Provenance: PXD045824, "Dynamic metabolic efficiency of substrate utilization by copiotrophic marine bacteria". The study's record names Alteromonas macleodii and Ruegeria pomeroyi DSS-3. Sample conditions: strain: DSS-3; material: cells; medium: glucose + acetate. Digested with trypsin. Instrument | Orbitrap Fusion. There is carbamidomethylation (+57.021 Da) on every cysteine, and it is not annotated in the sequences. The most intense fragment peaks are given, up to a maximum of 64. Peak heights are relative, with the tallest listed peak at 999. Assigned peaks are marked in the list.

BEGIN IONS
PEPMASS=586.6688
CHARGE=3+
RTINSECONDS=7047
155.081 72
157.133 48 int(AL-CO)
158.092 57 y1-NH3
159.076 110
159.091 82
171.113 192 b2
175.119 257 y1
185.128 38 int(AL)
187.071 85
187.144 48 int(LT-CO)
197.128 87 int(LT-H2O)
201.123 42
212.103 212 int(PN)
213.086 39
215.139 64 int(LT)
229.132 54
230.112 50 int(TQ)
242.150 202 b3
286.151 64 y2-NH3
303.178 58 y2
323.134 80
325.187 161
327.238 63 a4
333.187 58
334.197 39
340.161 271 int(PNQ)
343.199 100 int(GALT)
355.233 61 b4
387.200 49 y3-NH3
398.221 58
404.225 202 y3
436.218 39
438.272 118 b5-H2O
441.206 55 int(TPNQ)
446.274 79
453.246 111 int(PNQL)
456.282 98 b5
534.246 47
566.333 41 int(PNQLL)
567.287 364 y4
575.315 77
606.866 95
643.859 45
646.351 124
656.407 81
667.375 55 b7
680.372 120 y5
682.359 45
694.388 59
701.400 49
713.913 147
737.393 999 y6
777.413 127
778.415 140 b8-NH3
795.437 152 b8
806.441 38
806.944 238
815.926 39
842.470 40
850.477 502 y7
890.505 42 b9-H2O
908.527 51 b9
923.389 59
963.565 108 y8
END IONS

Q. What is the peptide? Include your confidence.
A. IGALTPNQLLGLYTQR
Confidence in the match: 0.99

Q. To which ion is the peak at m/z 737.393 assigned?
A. The ion at m/z 737.393 is y6, corresponding to the last 6 residues (GLYTQR), charge 1+.

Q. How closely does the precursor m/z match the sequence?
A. The computed m/z is 586.6685; the error is therefore +0.6 ppm.

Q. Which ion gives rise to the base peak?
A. m/z 737.393 is y6: the last 6 residues (GLYTQR), charge 1+.